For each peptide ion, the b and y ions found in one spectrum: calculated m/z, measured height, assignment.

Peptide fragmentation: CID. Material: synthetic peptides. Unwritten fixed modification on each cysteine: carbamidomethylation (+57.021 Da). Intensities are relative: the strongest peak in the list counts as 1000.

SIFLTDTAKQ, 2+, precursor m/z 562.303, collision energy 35
[201.123,250] <b(2)>
[275.171,190] <y(2)>
[346.208,80] <y(3)>
[348.192,320] <b(3)>
[388.711,10] <y(7) 2+>
[447.256,150] <y(4)>
[461.276,250] <b(4)>
[462.245,790] <y(8) 2+>
[489.269,70] <b(9) 2+>
[518.787,30] <y(9) 2+>
[663.331,680] <y(6)>
[677.350,90] <b(6)>
[776.415,360] <y(7)>
[778.398,90] <b(7)>
[849.435,480] <b(8)>
[923.483,1000] <y(8)>
[977.530,700] <b(9)>

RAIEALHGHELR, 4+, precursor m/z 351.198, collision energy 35
[171.118,43] <b(3) 2+>
[175.119,43] <y(1)>
[185.440,65] <y(4) 3+>
[228.146,152] <b(2)>
[250.133,174] <y(6) 3+>
[271.158,87] <b(5) 2+>
[287.828,109] <y(7) 3+>
[288.203,217] <y(2)>
[306.167,1000] <y(5) 2+>
[311.507,435] <y(8) 3+>
[327.700,43] <b(6) 2+>
[329.182,217] <b(9) 3+>
[341.230,435] <b(3)>
[372.197,65] <b(10) 3+>
[374.696,783] <y(6) 2+>
[396.230,43] <b(7) 2+>
[415.895,43] <y(11) 3+>
[417.246,130] <y(3)>
[424.741,22] <b(8) 2+>
[431.238,326] <y(7) 2+>
[466.757,457] <y(8) 2+>
[470.272,370] <b(4)>
[493.270,65] <b(9) 2+>
[531.278,261] <y(9) 2+>
[541.309,196] <b(5)>
[554.305,65] <y(4)>
[611.326,87] <y(5)>
[654.393,43] <b(6)>

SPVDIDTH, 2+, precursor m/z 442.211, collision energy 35
[156.077,90] <y(1)>
[185.092,380] <b(2)>
[257.124,460] <y(2)>
[284.160,210] <b(3)>
[350.169,160] <y(6) 2+>
[372.151,140] <y(3)>
[399.187,1000] <b(4)>
[485.235,310] <y(4)>
[512.271,100] <b(5)>
[600.262,910] <y(5)>
[627.298,490] <b(6)>
[699.331,590] <y(6)>
[728.346,30] <b(7)>
[796.384,10] <y(7)>

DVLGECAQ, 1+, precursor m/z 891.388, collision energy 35
[378.144,130] <y(3)>
[507.187,20] <y(4)>
[514.251,70] <b(5)>
[564.208,150] <y(5)>
[674.281,270] <b(6)>
[677.292,610] <y(6)>
[745.319,1000] <b(7)>
[776.361,20] <y(7)>

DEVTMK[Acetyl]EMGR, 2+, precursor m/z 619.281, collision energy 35
[175.119,10] <y(1)>
[232.140,190] <y(2)>
[245.077,310] <b(2)>
[344.145,220] <b(3)>
[363.181,200] <y(3)>
[397.188,20] <y(6) 2+>
[445.193,170] <b(4)>
[447.712,60] <y(7) 2+>
[492.223,410] <y(4)>
[497.246,410] <y(8) 2+>
[561.768,30] <y(9) 2+>
[576.233,120] <b(5)>
[662.329,500] <y(5)>
[746.339,220] <b(6)>
[793.370,340] <y(6)>
[875.382,140] <b(7)>
[894.417,1000] <y(7)>
[993.486,220] <y(8)>
[1006.422,280] <b(8)>
[1063.443,80] <b(9)>

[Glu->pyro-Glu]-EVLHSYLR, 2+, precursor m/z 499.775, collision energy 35
[175.119,60] <y(1)>
[288.203,60] <y(2)>
[338.182,520] <y(5) 2+>
[394.724,180] <y(6) 2+>
[451.266,220] <y(3)>
[461.251,350] <b(4)>
[538.298,1000] <y(4)>
[548.283,140] <b(5)>
[675.357,230] <y(5)>
[711.346,40] <b(6)>
[788.441,20] <y(6)>
[824.430,80] <b(7)>

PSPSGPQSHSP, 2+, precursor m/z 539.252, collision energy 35
[185.092,70] <b(2)>
[203.103,20] <y(2)>
[282.145,20] <b(3)>
[369.177,20] <b(4)>
[398.683,30] <y(8) 2+>
[426.198,20] <b(5)>
[427.194,20] <y(4)>
[438.204,350] <b(9) 2+>
[447.209,1000] <y(9) 2+>
[481.720,340] <b(10) 2+>
[490.725,190] <y(10) 2+>
[523.251,70] <b(6)>
[651.310,60] <b(7)>
[652.305,60] <y(6)>
[709.326,50] <y(7)>
[796.358,30] <y(8)>
[875.401,60] <b(9)>
[893.411,190] <y(9)>
[962.433,20] <b(10)>
[980.443,20] <y(10)>

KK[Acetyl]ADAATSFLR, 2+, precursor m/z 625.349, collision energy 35
[288.203,20] <y(2)>
[299.208,150] <b(2)>
[370.245,50] <b(3)>
[435.271,40] <y(3)>
[485.272,180] <b(4)>
[522.303,100] <y(4)>
[538.293,20] <b(10) 2+>
[556.309,50] <b(5)>
[561.301,250] <y(10) 2+>
[694.388,230] <y(6)>
[728.394,30] <b(7)>
[765.425,500] <y(7)>
[815.426,30] <b(8)>
[880.452,420] <y(8)>
[951.489,1000] <y(9)>
[962.494,40] <b(9)>
[1075.578,50] <b(10)>
[1121.595,670] <y(10)>